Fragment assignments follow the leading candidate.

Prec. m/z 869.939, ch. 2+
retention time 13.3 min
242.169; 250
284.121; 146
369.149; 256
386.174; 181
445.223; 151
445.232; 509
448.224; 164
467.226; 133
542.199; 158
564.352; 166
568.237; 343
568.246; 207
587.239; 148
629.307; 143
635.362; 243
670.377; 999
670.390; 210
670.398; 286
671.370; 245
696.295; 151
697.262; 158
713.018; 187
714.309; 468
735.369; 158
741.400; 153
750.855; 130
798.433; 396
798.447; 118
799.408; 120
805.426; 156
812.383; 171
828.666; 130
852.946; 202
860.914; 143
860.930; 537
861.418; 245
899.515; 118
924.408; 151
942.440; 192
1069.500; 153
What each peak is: 445.232 = y4, 670.377 = y6, 798.433 = y7, 741.400 = y13^2+, 386.174 = b3, 714.309 = b6, 1069.500 = b9, 369.149 = b3-17, 568.237 = b5-17, 696.295 = b6-18, 924.408 = b8-17, 860.930 = precursor-18^2+, 861.418 = precursor-17^2+
Peptide call: QEQAQEQVQPKPLES (confidence 90%)
Mods: none | Formula: C73H119N21O28 | Explained intensity: 49% | Protein's organism: Mus musculus | Precursor neutral mass: 1737.863 Da | Order not fixed by the main ion series: Q1-E2, A4-E6, Q7-V8, P10-K11, P12-S15

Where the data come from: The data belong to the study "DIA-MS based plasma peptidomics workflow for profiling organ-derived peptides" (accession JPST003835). In terms of species, the sample is from Mus musculus. Peptides analyzed as is, no protease digest. Measured on timsTOF HT.